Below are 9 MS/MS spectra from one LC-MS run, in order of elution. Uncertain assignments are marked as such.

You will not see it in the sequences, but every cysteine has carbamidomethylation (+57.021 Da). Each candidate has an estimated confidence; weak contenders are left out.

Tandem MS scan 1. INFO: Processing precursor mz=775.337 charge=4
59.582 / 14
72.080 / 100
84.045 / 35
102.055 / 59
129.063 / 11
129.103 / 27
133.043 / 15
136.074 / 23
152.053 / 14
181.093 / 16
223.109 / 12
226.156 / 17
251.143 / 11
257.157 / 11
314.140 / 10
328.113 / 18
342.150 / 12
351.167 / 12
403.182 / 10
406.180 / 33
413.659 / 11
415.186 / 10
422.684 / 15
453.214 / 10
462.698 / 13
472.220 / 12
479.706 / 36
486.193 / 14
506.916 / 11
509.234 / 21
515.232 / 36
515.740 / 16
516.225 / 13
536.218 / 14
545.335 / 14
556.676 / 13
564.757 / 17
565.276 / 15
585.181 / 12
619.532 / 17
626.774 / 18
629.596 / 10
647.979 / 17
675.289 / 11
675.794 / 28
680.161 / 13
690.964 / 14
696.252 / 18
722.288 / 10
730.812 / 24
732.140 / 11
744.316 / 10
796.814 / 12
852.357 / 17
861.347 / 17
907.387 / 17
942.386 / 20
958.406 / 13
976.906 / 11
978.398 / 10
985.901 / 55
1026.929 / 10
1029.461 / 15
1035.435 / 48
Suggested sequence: NPDSLSSQEAVSYQDQPKDGQQCSNCR - 90%
Calculated monoisotopic mass: 3097.3102 Da
Share of listed intensity explained: 38%
Bond coverage: 7 of 26
Organism: Haloferax mediterranei
Order not fixed by the main ion series: N1-E9, Y13-Q16, P17-Q22, S24-R27
Ion assignments: 72.08: imm(V); 84.05: imm(E-H2O); 102.06: imm(E); 133.04: imm(C(cam)); 136.07: imm(Y); 403.18: internal-DSLS; 509.23: b(5)-H2O; 536.22: y(4); 675.29: y(11)^2+; 696.25: y(5); 942.39: y(15)^2+; 958.41: b(9); 976.91: y(16)-H2O^2+; 985.90: y(16)^2+; 1026.93: y(17)-NH3^2+; 1035.44: y(17)^2+

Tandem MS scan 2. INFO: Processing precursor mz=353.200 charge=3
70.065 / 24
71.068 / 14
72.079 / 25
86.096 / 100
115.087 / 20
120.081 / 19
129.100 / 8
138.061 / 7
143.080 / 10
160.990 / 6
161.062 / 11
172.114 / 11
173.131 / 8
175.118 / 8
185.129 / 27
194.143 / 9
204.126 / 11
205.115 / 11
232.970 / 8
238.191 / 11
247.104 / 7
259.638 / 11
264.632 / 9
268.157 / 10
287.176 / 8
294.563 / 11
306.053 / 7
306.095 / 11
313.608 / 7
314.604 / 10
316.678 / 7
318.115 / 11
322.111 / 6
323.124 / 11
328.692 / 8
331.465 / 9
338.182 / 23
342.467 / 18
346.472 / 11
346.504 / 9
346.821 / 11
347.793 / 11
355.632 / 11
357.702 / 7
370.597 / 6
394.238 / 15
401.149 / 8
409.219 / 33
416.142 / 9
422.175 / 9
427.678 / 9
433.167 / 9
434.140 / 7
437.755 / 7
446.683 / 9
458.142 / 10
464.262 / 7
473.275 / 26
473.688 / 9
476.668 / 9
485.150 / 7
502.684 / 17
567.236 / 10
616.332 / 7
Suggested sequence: HSIPTLAYR - 60%
Ion assignments: 70.07: imm(P); 86.10: imm(L/I); 175.12: y(1); 205.12: y(3)^2+; 259.64: b(5)-H2O^2+; 338.18: b(3); 409.22: y(3)

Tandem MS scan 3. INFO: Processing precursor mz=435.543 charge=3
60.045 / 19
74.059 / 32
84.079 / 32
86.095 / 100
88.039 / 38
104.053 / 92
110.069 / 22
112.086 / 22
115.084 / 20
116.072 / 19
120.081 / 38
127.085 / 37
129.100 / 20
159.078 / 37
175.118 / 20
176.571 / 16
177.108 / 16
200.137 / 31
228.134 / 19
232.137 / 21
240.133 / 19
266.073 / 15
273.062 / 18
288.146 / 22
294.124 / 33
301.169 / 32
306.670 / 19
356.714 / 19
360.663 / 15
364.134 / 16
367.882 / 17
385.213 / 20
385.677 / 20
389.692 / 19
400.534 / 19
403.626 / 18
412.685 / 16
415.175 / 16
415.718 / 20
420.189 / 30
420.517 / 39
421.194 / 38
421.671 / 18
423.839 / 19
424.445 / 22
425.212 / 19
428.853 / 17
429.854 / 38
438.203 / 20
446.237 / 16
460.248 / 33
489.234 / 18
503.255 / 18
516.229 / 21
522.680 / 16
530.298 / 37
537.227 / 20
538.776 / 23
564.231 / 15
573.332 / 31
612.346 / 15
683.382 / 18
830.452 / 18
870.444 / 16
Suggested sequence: none found

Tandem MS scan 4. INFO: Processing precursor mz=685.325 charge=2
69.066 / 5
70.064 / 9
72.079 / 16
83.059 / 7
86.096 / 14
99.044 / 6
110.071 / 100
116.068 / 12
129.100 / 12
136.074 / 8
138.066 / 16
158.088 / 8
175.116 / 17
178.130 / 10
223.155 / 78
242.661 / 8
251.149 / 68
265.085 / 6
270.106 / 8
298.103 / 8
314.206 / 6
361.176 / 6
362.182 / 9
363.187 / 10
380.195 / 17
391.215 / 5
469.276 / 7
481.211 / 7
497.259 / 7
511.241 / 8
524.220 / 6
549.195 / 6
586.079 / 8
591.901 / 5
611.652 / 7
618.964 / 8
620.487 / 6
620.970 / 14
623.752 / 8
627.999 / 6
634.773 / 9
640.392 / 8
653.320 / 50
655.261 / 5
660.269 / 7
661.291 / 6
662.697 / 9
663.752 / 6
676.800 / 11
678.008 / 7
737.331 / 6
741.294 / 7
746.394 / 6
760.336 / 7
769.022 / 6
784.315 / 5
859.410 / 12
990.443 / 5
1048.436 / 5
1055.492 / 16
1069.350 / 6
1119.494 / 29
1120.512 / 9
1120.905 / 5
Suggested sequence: HIEMGM(ox)YGIFR - 90%
Calculated monoisotopic mass: 1368.6319 Da
Share of listed intensity explained: 55%
Bond coverage: 4 of 10
Organism: Haloferax mediterranei
Order not fixed by the main ion series: H1-I2, G5-F10
Ion assignments: 86.10: imm(L/I); 110.07: imm(H); 136.07: imm(Y); 175.12: y(1); 223.16: a(2); 251.15: b(2); 362.18: b(3)-H2O; 380.20: b(3); 481.21: internal-M(ox)YGI; 511.24: b(4); 653.32: precursor-CH4SO^2+; 676.80: precursor-NH3^2+; 859.41: y(7); 990.44: y(8); 1055.49: y(9)-CH4SO; 1119.49: y(9)

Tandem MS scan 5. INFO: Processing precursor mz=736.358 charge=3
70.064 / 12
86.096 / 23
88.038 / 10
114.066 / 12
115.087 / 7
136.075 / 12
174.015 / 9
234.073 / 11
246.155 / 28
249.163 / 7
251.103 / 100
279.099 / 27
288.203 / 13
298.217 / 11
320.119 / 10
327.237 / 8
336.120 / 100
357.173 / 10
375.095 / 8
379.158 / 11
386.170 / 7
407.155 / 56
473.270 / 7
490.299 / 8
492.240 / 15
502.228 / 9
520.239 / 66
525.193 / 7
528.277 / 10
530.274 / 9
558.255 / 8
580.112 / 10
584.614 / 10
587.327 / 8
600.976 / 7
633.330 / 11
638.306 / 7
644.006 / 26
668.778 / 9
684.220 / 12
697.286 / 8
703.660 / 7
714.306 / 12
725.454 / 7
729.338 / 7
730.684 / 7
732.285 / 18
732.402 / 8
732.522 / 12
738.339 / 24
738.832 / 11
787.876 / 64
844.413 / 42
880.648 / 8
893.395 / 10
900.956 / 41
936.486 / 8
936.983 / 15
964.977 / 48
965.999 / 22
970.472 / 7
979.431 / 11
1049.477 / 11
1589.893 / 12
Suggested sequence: DYGALIVTTSHGVMSHYEAR - 90%
Calculated monoisotopic mass: 2206.0477 Da
Share of listed intensity explained: 63%
Bond coverage: 9 of 19
Organism: Haloferax mediterranei
Order not fixed by the main ion series: D1-Y2, T8-H11, G12-V13, M14-E18, A19-R20
Ion assignments: 86.10: imm(L/I); 88.04: a(1); 136.08: imm(Y); 246.16: y(2); 251.10: a(2); 279.10: b(2); 336.12: b(3); 407.16: b(4); 502.23: b(5)-H2O; 520.24: b(5); 633.33: b(6); 729.34: y(13)-H2O^2+; 730.68: precursor-NH3^3+; 732.40: b(7); 738.34: y(13)^2+; 787.88: y(14)^2+; 844.41: y(15)^2+; 893.40: y(7); 900.96: y(16)^2+; 936.49: y(17)^2+; 936.98: y(17)^2+ isotope; 964.98: y(18)^2+; 1049.48: y(9)

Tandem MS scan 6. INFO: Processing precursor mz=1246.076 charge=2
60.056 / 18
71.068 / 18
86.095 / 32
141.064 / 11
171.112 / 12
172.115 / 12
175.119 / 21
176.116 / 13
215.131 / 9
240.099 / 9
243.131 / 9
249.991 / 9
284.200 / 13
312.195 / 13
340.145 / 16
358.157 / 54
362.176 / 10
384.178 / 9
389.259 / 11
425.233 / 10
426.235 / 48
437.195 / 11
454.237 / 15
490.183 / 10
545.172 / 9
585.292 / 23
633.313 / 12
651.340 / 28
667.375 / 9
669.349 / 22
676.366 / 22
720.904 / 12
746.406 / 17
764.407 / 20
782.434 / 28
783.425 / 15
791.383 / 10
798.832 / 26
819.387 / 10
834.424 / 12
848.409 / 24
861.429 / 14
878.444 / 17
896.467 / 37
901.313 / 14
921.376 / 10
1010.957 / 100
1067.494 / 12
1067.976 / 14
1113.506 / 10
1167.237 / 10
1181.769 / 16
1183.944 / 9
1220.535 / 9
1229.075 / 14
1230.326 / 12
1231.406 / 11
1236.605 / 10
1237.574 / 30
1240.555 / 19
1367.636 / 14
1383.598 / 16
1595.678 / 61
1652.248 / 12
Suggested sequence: ELDLPTLNPDYDEQGDSAELTR - 99%
Calculated monoisotopic mass: 2490.1398 Da
Share of listed intensity explained: 51%
Bond coverage: 12 of 21
Organism: Haloferax mediterranei
Order not fixed by the main ion series: E1-L2, P5-T6, P9-D10, D12-Q14, S17-T21
Ion assignments: 86.10: imm(L/I); 175.12: y(1); 243.13: b(2); 340.15: b(3)-H2O; 358.16: b(3); 426.24: internal-PTLN; 651.34: b(6)-H2O; 669.35: b(6); 676.37: y(6); 764.41: b(7)-H2O; 782.43: b(7); 791.38: y(7); 848.41: y(8); 896.47: b(8); 1010.96: y(18)^2+; 1067.49: y(19)^2+; 1220.54: y(11); 1237.57: precursor-NH3^2+; 1383.60: y(12); 1595.68: y(14)

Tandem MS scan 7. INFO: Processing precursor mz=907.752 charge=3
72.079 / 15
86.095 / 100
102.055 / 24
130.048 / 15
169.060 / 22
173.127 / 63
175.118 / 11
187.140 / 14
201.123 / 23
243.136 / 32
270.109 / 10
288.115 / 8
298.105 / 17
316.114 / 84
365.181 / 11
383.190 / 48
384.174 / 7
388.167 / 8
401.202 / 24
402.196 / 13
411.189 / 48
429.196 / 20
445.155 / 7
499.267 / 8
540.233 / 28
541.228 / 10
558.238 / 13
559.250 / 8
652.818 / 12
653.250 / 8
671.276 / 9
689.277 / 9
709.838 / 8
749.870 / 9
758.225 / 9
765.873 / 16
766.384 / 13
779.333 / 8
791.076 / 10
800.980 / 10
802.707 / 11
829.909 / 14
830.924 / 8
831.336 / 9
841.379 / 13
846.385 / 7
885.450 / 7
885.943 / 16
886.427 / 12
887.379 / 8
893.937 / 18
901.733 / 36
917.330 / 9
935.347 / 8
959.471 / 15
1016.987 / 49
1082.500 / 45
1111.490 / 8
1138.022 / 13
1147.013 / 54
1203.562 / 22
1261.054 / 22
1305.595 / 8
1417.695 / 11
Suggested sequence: EGEIEMDMQQILSDEEVNDKNVR - 90%
Calculated monoisotopic mass: 2720.2269 Da
Share of listed intensity explained: 70%
Bond coverage: 10 of 22
Organism: Haloferax mediterranei
Order not fixed by the main ion series: E1-E3, Q10-I11, S13-V22
Ion assignments: 72.08: imm(V); 86.10: imm(L/I); 102.06: a(1); 169.06: b(2)-H2O; 173.13: internal-LS-CO; 175.12: y(1); 201.12: internal-LS; 288.12: a(3); 298.11: b(3)-H2O; 316.11: b(3); 388.17: internal-MQQ; 401.20: a(4); 411.19: b(4)-H2O; 429.20: b(4); 540.23: b(5)-H2O; 558.24: b(5); 652.82: y(11)^2+; 671.28: b(6)-H2O; 689.28: b(6); 802.71: y(20)^3+; 829.91: y(14)^2+; 885.45: y(15)-NH3^2+; 885.94: y(15)-NH3^2+ isotope; 893.94: y(15)^2+; 901.73: precursor-H2O^3+; 917.33: b(8)-H2O; 935.35: b(8); 959.47: y(16)^2+; 1016.99: y(17)^2+; 1082.50: y(18)^2+; 1138.02: y(19)-H2O^2+; 1147.01: y(19)^2+; 1203.56: y(20)^2+; 1417.70: y(12)

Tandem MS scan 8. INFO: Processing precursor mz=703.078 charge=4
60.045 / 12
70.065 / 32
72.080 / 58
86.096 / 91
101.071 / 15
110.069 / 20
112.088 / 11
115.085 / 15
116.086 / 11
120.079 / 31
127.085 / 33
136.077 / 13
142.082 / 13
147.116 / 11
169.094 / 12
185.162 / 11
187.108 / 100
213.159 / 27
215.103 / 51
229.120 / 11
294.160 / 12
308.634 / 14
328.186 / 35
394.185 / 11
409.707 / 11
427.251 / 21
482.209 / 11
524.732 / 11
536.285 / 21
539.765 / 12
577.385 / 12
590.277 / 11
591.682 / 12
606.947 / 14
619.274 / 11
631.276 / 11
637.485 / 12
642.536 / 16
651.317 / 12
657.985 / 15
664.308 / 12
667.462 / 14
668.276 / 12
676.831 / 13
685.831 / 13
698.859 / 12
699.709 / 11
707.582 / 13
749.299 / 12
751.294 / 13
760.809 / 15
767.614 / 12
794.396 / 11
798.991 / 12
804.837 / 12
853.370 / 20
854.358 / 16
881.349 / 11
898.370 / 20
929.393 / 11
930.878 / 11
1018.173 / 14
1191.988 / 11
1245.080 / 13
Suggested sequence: DVLVSADWVESHLDDFQSDDPTYR - 90%
Calculated monoisotopic mass: 2808.2515 Da
Share of listed intensity explained: 53%
Bond coverage: 7 of 23
Order not fixed by the main ion series: D1-V2, S5-S11, H12-Q17, S18-D19, P21-R24
Ion assignments: 60.05: imm(S); 70.07: imm(P); 72.08: imm(V); 86.10: imm(L/I); 101.07: imm(Q); 110.07: imm(H); 112.09: imm(R-NH3); 120.08: imm(F); 136.08: imm(Y); 187.11: a(2); 213.16: internal-VL; 215.10: b(2); 229.12: internal-VE; 328.19: b(3); 427.25: b(4); 482.21: y(8)-H2O^2+; 536.29: y(4); 651.32: y(5); 749.30: y(6)-NH3; 804.84: y(13)^2+; 853.37: y(7); 1191.99: y(20)^2+

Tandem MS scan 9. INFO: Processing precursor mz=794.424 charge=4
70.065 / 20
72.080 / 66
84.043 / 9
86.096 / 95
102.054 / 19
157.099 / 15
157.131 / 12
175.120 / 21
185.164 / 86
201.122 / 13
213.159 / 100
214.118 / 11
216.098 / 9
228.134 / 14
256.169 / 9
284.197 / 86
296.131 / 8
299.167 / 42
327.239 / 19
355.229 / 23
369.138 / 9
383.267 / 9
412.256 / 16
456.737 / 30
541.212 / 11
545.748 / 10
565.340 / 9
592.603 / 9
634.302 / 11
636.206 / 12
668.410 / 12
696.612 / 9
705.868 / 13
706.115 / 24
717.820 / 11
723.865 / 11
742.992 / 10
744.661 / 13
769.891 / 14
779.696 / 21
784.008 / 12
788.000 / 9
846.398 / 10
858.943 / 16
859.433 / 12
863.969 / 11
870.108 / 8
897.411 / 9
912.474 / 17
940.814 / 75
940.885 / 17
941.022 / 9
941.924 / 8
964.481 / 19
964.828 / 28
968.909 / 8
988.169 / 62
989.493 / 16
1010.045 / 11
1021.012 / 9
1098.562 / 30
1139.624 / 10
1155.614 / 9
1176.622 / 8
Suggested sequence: VLAAPDGEILGTHAIGYEASALLHEAVVAMR - 90%
Calculated monoisotopic mass: 3173.6543 Da
Share of listed intensity explained: 58%
Bond coverage: 8 of 30
Organism: Haloferax mediterranei
Order not fixed by the main ion series: V1-L2, P5-D6, G7-L10, G11-I15, G16-L23, H24-M30
Ion assignments: 70.07: imm(P); 72.08: imm(V); 86.10: imm(L/I); 102.05: imm(E); 175.12: y(1); 185.16: a(2); 213.16: b(2); 284.20: b(3); 327.24: a(4); 355.23: b(4); 456.74: y(8)^2+; 858.94: y(16)^2+; 870.11: y(25)^3+; 912.47: y(8); 940.81: y(27)^3+; 964.48: y(28)^3+; 988.17: y(29)^3+; 1098.56: y(21)^2+

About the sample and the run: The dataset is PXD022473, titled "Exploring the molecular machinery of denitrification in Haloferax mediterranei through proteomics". Species: Haloferax mediterranei ATCC 33500. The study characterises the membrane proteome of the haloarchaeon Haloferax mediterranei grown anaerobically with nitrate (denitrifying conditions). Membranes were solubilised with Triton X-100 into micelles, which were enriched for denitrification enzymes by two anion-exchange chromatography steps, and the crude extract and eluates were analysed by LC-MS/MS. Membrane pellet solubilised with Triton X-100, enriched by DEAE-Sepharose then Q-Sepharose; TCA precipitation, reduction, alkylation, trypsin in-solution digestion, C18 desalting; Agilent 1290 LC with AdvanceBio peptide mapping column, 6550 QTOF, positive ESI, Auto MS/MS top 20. For digestion, trypsin was used. These are CID spectra.